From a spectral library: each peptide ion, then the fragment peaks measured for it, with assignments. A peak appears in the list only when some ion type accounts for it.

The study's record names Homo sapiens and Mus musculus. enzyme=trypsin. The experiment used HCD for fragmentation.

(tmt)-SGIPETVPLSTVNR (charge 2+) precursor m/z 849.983
158.092 (7) <y1-NH3>
175.118 (28) <y1>
199.107 (5) <int PE-CO>
227.102 (6) <int PE>
230.170 (100) <intact tag>
272.134 (8) <y2-NH3>
289.207 (7) <a1>
310.139 (6) <int PET-H2O>
317.203 (12) <b1>
328.151 (8) <int PET>
346.229 (5) <a2>
374.224 (60) <b2>
459.314 (62) <a3>
487.309 (58) <b3>
713.404 (7) <b5>
769.433 (9) <y7-NH3>
786.450 (26) <y7>
814.454 (14) <b6>
885.527 (9) <y8>
913.525 (13) <b7>
986.561 (8) <y9>
1195.643 (5) <y11-NH3>
1212.662 (71) <y11>
1382.773 (8) <y13>
Probability correct: 99%